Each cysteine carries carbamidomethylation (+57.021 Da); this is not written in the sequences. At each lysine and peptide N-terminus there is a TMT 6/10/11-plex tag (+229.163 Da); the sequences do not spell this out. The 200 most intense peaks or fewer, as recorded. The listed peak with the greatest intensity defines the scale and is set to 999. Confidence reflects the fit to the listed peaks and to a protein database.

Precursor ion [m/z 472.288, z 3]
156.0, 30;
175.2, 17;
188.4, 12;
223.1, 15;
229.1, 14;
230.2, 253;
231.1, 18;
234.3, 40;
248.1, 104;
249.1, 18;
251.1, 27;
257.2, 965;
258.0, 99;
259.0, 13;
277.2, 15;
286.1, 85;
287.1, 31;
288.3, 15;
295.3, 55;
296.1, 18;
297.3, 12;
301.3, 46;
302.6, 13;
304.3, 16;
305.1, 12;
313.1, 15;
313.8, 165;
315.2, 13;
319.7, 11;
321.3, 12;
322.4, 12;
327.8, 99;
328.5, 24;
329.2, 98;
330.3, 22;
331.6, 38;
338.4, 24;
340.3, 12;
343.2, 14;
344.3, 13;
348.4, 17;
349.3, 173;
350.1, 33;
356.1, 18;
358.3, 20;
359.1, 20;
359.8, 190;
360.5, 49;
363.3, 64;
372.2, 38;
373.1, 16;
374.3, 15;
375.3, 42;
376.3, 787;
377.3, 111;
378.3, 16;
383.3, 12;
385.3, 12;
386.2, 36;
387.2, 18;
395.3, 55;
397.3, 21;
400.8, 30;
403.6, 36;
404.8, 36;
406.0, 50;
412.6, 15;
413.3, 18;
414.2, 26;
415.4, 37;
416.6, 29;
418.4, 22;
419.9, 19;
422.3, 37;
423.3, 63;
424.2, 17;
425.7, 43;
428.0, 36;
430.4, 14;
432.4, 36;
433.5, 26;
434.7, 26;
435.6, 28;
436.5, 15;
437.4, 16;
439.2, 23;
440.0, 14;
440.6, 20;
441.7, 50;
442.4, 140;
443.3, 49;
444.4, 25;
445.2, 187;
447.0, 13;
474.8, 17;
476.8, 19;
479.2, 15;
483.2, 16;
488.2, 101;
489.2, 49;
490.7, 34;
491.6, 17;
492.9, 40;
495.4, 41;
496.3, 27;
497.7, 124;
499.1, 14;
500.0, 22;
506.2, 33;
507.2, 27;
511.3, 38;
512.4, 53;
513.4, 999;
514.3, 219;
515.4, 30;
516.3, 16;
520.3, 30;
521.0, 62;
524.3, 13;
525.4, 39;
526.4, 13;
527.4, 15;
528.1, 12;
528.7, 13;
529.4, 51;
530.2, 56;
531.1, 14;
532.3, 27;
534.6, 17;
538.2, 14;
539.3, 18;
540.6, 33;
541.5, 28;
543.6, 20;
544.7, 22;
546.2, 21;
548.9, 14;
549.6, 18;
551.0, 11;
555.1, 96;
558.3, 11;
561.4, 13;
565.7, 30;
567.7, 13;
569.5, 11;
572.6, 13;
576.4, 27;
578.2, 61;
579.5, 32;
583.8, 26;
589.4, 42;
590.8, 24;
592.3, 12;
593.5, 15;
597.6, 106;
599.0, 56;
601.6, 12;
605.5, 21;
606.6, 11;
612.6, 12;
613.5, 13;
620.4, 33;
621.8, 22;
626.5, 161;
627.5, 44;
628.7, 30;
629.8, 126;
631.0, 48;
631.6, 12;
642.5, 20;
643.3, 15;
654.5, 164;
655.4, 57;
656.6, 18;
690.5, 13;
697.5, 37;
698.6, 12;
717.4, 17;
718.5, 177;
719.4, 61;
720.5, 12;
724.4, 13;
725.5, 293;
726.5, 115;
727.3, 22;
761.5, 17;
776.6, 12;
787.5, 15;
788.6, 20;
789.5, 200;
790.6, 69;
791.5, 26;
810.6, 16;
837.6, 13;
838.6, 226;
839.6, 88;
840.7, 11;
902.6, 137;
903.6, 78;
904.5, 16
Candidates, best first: {"VLM[Oxidation]EAIHK": 0.99}
Modified residues: oxidation on M3
Molecular formula: C58[13C]8H113N13[15N]2O16S
Share of listed intensity explained: 45%
Cleavages seen: 7 of 7
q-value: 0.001
From protein: Large ribosomal subunit protein eL19 domain-containing protein (PCAL00307_LOCUS18394, A0A6S8XEU5)
Protein's organism: Pelagomonas calceolata
Explained peaks: 513.4 [y2], 257.2 [y2^2+], 376.3 [y1], 514.3 [y2 isotope], 789.5 [b5], 359.8 [b4^2+], 718.5 [b4], 349.3 [y4^2+], 313.8 [y3^2+], 626.5 [y3], 442.4 [b2], 902.6 [b6], 377.3 [y1 isotope], 329.2 [b1], 903.6 [b6 isotope], 790.6 [b5 isotope], 719.4 [b4 isotope], 443.3 [b2 isotope], 301.3 [a1], 627.5 [y3 isotope], 589.4 [b3], 697.5 [y4], 698.6 [y4 isotope]

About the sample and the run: Organism: Pelagomonas calceolata. Sample conditions: strain: CCMP1756; material: cells; medium: Aquil synthetic seawater; mixed conditions: iron replete, deplete and resupply at high and low light, day and night, plus pooled reference; fraction: 3. The peptides come from proteins digested with trypsin. Which instrument and fragmentation? LTQ Orbitrap Velos and CID. Low-resolution MS/MS; allow 0.5 m/z on fragment masses.